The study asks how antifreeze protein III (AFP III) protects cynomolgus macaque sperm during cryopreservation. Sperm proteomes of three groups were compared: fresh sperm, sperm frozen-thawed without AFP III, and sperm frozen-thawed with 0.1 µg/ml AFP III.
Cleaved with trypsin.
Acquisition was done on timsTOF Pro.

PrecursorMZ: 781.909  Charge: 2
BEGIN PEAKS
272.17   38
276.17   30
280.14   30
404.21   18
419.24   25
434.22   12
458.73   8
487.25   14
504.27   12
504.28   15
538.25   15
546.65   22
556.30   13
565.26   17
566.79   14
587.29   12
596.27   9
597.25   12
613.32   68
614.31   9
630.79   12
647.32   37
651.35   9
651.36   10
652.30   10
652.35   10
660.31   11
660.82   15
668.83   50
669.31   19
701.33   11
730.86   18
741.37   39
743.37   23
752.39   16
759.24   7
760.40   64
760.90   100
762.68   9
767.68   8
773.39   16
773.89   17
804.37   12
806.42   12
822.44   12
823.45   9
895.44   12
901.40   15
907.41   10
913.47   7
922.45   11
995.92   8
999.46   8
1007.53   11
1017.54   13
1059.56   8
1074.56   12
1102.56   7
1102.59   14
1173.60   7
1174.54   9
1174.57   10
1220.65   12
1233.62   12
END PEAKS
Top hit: LIYNFK(carb)QGHFPR (confidence 90%)
Modifications: carbamylation on K6
Monoisotopic mass: 1561.8154 Da
Bond coverage: 9 of 11
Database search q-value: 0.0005
Measured neutral mass: 1561.803 Da
Residues the ladder does not order: P11-R12
Annotation:
BEGIN PEAKS
272.17   38 [y2]
276.17   30 [?]
280.14   30 [?]
404.21   18 [?]
419.24   25 [y3]
434.22   12 [?]
458.73   8 [?]
487.25   14 [b4-NH3]
504.27   12 [b8²⁺]
504.28   15 [b4]
538.25   15 [?]
546.65   22 [?]
556.30   13 [y4]
565.26   17 [?]
566.79   14 [?]
587.29   12 [y9²⁺]
596.27   9 [?]
597.25   12 [?]
613.32   68 [y5]
614.31   9 [?]
630.79   12 [?]
647.32   37 [?]
651.35   9 [b5]
651.36   10 [?]
652.30   10 [?]
652.35   10 [?]
660.31   11 [y10-NH3²⁺]
660.82   15 [?]
668.83   50 [y10²⁺]
669.31   19 [?]
701.33   11 [?]
730.86   18 [?]
741.37   39 [y6]
743.37   23 [?]
752.39   16 [?]
759.24   7 [?]
760.40   64 [?]
760.90   100 [?]
762.68   9 [?]
767.68   8 [?]
773.39   16 [parent-NH3²⁺]
773.89   17 [parent-NH3²⁺ iso1]
804.37   12 [?]
806.42   12 [?]
822.44   12 [b6]
823.45   9 [?]
895.44   12 [y7-NH3]
901.40   15 [?]
907.41   10 [?]
913.47   7 [?]
922.45   11 [?]
995.92   8 [?]
999.46   8 [?]
1007.53   11 [b8]
1017.54   13 [?]
1059.56   8 [y8]
1074.56   12 [?]
1102.56   7 [?]
1102.59   14 [?]
1173.60   7 [y9]
1174.54   9 [?]
1174.57   10 [?]
1220.65   12 [?]
1233.62   12 [?]
END PEAKS